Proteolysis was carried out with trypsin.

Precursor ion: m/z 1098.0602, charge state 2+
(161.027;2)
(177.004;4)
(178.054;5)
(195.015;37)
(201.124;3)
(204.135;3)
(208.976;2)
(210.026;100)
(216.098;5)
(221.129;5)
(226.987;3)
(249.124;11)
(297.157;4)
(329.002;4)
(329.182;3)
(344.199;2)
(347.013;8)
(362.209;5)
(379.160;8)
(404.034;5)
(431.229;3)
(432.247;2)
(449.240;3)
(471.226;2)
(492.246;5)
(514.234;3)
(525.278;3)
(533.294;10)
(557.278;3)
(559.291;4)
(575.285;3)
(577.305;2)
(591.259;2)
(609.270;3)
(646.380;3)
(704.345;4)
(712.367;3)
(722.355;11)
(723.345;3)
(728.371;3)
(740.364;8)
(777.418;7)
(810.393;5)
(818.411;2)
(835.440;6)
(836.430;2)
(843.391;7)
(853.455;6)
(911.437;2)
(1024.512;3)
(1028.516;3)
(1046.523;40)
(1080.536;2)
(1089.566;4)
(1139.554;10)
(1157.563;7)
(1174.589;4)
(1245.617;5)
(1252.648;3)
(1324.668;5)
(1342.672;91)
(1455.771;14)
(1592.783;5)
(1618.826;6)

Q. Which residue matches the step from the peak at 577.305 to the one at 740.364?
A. That is a gap of 163.059, so it matches tyrosine (Y) (residue mass 163.063).

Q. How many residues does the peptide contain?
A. 20 residues long.

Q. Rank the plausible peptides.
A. TFLSQYLPAQPGDMITLDGK
Match confidence: 0.99

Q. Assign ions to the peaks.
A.
* 1342.67 = y13
* 1046.52 = y10
* 1455.77 = y14
* 249.12 = b2
* 722.36 = b6-H2O
* 533.29 = y5
* 740.36 = b6
* 379.16 = internal SQY
* 777.42 = y7
* 1157.56 = y11-NH3
* 1618.83 = y15
* 853.46 = b7
* 835.44 = b7-H2O
* 362.21 = b3
* 1324.67 = y13-H2O
* 216.10 = internal SQ
* 492.25 = internal LSQY
* 221.13 = a2
* 1245.62 = y12
* 297.16 = internal PAQ
* 1174.59 = y11
* 559.29 = b5-H2O
* 204.14 = y2
* 514.23 = internal PGDMI
* 329.18 = internal LSQ
* 712.37 = a6
* 646.38 = y6
* 201.12 = internal LS
* 1028.52 = y10-H2O
* 449.24 = b4
* 723.35 = b6-NH3
* 431.23 = b4-H2O
* 344.20 = b3-H2O
* 577.31 = b5
* 432.25 = y4
* 836.43 = b7-NH3